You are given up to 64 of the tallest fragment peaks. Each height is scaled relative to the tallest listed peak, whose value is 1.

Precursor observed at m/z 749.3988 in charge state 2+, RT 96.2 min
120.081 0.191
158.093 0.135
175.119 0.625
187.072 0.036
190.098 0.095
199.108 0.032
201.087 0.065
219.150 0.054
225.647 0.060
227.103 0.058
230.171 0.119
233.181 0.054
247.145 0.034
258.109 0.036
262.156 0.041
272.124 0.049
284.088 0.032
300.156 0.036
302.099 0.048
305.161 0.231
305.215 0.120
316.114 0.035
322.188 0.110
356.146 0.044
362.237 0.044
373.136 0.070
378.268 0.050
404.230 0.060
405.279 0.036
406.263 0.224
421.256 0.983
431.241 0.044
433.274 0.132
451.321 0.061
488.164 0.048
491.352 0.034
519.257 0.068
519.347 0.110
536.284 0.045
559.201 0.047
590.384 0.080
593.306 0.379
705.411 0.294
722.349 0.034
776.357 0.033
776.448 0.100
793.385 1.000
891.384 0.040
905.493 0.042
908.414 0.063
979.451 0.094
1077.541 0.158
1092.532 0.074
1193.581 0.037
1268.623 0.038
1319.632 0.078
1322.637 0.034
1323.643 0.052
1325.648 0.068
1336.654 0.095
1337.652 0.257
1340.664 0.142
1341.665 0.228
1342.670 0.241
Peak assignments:
imm F: 120.081
y1-NH3: 158.093
y1: 175.119
AD internal: 187.072
AE internal: 201.087
VF-CO internal: 219.150
VF internal: 247.145
ADA internal: 258.109
GDV internal: 272.124
EGD-H2O internal: 284.088
LAD internal: 300.156
EGD internal: 302.099
y2-NH3: 305.161
cleaved tag: 305.215
DAE internal: 316.114
y2: 322.188
DAEG internal: 373.136
a1: 378.268
y3-NH3: 404.230
b1: 406.263
y3: 421.256
a2: 491.352
y4-NH3: 519.257
b2: 519.347
y4: 536.284
b3: 590.384
y5: 593.306
b4: 705.411
y6: 722.349
y7-NH3: 776.357
b5: 776.448
y7: 793.385
y8-NH3: 891.384
b6: 905.493
y8: 908.414
y9: 979.451
b8: 1077.541
y10: 1092.532
Top hit: [+304.2071]-TLADAEGDVFR
ID confidence: confident
Chemical formula: C59[13C]7H105N15[15N]2O22
Monoisotopic mass: 1496.7796 Da
Mass error: +2.3 ppm
Explained intensity: 73%
Protein's organism: Rattus norvegicus
Observed mass: 1496.783 Da

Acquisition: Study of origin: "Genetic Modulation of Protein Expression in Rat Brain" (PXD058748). The sample was prepared from Rattus norvegicus. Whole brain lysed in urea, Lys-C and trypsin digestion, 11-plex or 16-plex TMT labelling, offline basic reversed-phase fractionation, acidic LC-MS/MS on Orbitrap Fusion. Recorded for this sample: material: whole brain. The proteins were cleaved with trypsin. MS2 spectra: HCD, acquired on Orbitrap Fusion.